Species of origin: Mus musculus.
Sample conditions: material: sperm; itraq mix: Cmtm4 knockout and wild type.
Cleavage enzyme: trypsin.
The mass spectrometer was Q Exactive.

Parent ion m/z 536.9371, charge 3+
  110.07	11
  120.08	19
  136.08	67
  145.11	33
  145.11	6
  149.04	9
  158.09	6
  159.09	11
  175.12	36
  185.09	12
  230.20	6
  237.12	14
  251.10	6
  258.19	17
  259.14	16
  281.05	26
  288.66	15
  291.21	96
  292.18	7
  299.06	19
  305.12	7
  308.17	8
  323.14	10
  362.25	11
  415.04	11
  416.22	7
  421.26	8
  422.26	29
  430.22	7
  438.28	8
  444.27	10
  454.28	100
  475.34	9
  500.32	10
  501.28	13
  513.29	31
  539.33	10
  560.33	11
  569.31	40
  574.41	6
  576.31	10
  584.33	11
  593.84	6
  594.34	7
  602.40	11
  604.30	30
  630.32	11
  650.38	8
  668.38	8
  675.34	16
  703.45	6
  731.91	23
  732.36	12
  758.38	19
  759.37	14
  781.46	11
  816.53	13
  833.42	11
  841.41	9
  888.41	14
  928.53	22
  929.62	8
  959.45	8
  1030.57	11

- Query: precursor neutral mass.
  Neutral mass = 3 × (m/z − 1.00728) = 1607.789 Da.

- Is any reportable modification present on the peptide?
  Affirmative: an iTRAQ 4-plex tag on the N-terminus, carbamidomethylation on C3 and an iTRAQ 4-plex tag on K10.

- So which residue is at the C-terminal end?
  K, lysine.

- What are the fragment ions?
  y1 +K[+144.1021] (291.21), y2 +Y (454.28), y3 +D (569.31), y5 +TY (833.42), b1 +[+144.1021]-L (258.19), b2 +W (444.27), b3 +C[+57.0215] (604.30), b4 +A (675.34), b5-H2O (758.38), a1 (230.20), a3 (576.31), Imm-Y (136.08), Imm-W (159.09), tag ion (145.11)

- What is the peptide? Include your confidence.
  [+144.1021]-LWC[+57.0215]ATTYDYK[+144.1021] [near certain, 99%]

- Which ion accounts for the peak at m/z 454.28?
  The identity of the m/z 454.28 peak is y2: the last 2 residues (YK), charge 1+.

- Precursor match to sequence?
  The m/z should be 536.9372 in theory, so the error is -0.2 ppm.